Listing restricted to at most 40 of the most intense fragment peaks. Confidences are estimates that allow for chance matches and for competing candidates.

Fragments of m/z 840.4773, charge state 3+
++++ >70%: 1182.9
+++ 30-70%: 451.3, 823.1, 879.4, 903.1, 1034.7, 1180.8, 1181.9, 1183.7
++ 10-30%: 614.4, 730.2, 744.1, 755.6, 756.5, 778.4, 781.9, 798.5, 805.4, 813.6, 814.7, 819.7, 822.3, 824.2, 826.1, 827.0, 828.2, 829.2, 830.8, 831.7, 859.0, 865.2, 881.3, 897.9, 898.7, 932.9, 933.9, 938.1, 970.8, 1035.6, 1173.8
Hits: {"[+304.2071]-FNDQDIEEIVK[+304.2071]EK[+304.2071]": "very likely, 90%"}
Modified residues: a TMTpro tag on the N-terminus, a TMTpro tag on K11 and a TMTpro tag on K13
Formula: C94[13C]21H186N20[15N]6O35
Matched intensity: 11%
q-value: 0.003
Source protein: RNA polymerase-associated protein RTF1 homolog (RTF1, Q92541)
Protein's organism: Homo sapiens
Observed mass: 2518.410 Da
Stretches of unproven order: N2-D5, I6-K11
Fragment ions: 451.3: y1, 798.5: y8^2, 970.8: b11^2, 1034.7: y12^2

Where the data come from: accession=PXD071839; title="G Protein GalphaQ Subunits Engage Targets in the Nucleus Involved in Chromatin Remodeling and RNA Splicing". Taxon: Homo sapiens. Recorded for this sample: strain: HEK293A; material: cells; extract: streptavidin pulldown of biotinylated proteins; multiplexed conditions: Galphaq(Q209L)-TurboID, Galphaq(wild type)-TurboID, TurboID-CaaX control. Peptides were generated by digestion with trypsin. For these measurements the instrument was Orbitrap Fusion and fragmentation was done by CID. Low-resolution MS/MS; allow 0.5 m/z on fragment masses.